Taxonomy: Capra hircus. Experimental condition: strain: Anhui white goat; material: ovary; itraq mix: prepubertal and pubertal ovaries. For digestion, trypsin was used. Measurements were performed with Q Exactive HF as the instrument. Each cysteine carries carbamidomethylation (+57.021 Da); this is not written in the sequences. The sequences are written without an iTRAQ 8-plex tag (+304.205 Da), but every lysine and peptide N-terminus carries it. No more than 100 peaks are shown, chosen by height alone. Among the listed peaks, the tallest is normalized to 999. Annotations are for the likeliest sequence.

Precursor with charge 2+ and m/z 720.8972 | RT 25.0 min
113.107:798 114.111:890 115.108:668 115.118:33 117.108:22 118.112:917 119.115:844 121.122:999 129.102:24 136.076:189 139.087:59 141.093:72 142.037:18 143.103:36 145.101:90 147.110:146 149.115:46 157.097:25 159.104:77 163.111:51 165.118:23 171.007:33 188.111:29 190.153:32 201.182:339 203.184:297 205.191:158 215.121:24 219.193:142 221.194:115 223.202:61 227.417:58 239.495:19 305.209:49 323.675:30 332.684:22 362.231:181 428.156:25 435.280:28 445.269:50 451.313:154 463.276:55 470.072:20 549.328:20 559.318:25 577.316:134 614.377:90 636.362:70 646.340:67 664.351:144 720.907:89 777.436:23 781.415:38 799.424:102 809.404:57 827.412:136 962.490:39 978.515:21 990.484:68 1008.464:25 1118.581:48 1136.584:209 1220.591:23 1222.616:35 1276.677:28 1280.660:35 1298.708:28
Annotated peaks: 451.313 [y_1+] | 614.377 [y_2+] | 777.436 [y_3+] | 978.515 [y_5+] | 362.231 [b_1+] | 463.276 [b_2+] | 577.316 [b_3+] | 664.351 [b_4+] | 827.412 [b_5+] | 990.484 [b_6+] | 445.269 [b_2-H2O+] | 646.340 [b_4-H2O+] | 809.404 [b_5-H2O+] | 435.280 [a_2+] | 549.328 [a_3+] | 136.076 [imm Y] | 305.209 [tag ion] | 113.107 [reporter ion] | 114.111 [reporter ion] | 115.108 [reporter ion] | 115.118 [reporter ion] | 117.108 [reporter ion] | 118.112 [reporter ion] | 119.115 [reporter ion] | 121.122 [reporter ion]
What it could be: {"GTNSYYK": "firm, 99%"}
Modifications: only the fixed ones | Calculated mass: 1439.7870 Da | Mass error: -5.0 ppm | Explained intensity: 70% | Precursor neutral mass: 1439.780 Da